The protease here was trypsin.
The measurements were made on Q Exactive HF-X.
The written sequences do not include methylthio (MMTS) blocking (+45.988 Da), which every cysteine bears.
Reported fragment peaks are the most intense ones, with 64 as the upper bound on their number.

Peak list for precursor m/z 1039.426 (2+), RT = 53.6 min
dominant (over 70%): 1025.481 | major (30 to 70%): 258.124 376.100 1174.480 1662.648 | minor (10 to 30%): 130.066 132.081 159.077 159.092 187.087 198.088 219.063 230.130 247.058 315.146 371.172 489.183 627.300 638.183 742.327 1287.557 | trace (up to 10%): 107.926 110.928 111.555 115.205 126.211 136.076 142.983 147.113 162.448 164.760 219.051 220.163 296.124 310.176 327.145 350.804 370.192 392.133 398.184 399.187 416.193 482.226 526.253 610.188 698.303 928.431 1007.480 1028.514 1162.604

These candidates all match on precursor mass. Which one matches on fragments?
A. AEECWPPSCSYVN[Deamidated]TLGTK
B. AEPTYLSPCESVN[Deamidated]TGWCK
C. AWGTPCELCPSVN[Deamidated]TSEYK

C = AWGTPCELCPSVN[Deamidated]TSEYK. The b and y ions that match come to 1 for A, 2 for B and 13 for C.

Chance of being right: 0.99
Assignments:
147.113	y1
310.176	y2
526.253	y4
627.300	y5
742.327	y6
928.431	y8
1025.481	y9
1174.480	y10
1287.557	y11
1662.648	y14
258.124	b2
315.146	b3
416.193	b4
1007.480	y9-H2O
398.184	b4-H2O
230.130	a2
159.077	GT internal
219.063	PC-CO internal
247.058	PC internal
376.100	PCE internal
392.133	CEL internal
399.187	PSVN[Deamidated] internal
489.183	PCEL internal
638.183	PCELC internal
136.076	Y immonium
159.092	W immonium